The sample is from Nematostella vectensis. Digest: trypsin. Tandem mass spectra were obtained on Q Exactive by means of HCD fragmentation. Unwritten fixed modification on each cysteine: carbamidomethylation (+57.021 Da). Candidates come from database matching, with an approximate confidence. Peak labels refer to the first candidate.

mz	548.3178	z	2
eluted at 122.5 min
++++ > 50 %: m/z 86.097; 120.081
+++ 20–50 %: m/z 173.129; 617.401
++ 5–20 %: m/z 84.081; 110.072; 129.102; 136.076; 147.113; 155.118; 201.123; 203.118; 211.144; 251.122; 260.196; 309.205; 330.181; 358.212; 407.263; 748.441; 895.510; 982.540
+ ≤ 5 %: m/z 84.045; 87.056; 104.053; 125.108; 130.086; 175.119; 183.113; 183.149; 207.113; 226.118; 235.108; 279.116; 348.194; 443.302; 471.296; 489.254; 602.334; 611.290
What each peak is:
147.113  y1 +K
260.196  y2 +I
407.263  y3 +F
617.401  y5 +PL
309.205  y5++
748.441  y6 +M
895.510  y7 +F
982.540  y8 +S
201.123  b2 +LS
348.194  b3 +F
129.102  y1-H2O
130.086  y1-NH3
183.113  b2-H2O
330.181  b3-H2O
173.129  a2
183.149  internal PL-CO
207.113  internal SF-CO
211.144  internal PL
235.108  internal SF
251.122  internal FM-CO
279.116  internal FM
358.212  internal PLF
471.296  internal PLFI
489.254  internal FMPL
84.081  immonium K-NH3
86.097  immonium L/I
104.053  immonium M
120.081  immonium F
Proposed peptide: LSFMPLFIK
Match probability: 99%
Modified residues: none | Formula: C55H86N10O11S | Theoretical neutral mass: 1094.6198 Da | Mass error: +1.1 ppm | Matched intensity: 88% | Protein's organism: Nematostella vectensis | Neutral mass: 1094.621 Da | Residues the ladder does not order: P5-L6